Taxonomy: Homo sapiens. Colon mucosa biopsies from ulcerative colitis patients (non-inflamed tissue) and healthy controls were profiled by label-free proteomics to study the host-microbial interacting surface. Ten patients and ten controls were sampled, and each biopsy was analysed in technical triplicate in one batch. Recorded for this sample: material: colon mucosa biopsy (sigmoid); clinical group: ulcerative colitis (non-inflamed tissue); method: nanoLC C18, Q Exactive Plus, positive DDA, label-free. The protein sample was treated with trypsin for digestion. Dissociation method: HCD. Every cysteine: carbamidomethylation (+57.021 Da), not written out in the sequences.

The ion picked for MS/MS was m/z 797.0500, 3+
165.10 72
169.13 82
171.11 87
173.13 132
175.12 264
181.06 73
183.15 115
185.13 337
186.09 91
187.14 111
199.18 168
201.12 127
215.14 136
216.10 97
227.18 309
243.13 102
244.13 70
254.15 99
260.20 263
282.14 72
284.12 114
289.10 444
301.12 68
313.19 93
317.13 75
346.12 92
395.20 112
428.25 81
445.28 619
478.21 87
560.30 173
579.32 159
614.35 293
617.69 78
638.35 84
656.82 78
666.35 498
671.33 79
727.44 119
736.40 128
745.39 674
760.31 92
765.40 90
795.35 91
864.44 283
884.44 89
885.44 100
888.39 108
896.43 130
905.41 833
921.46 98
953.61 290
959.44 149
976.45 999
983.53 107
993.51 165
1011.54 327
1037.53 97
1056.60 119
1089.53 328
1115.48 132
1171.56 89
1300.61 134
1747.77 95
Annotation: internal-AV 171.11 | internal-LS-CO 173.13 | b2+ 185.13 | internal-GQ 186.09 | internal-LS 201.12 | b3-H2O+ 254.15 | y2+ 260.20 | internal-CQ 289.10 | internal-QLA 313.19 | internal-CGQ 346.12 | internal-SAVH 395.20 | y4-NH3+ 428.25 | y4+ 445.28 | y5+ 560.30 | b6+ 579.32 | b7+ 666.35 | y6-NH3+ 671.33 | y7+ 745.39 | y8-NH3+ 888.39 | y8+ 905.41 | y9+ 976.45 | b10-H2O+ 993.51 | y10+ 1089.53 | b11+ 1171.56
Peptide call: ALSAVHSPTFCQLACGQDGQLK selected as M+1
Assignment confidence: 50%
Other candidates: ALSAVHSPTFCQ[+0.9840]LACGQDGQLK (prob. 40%)
Species: Homo sapiens
Measured neutral mass: 2388.128 Da (M+1 peak)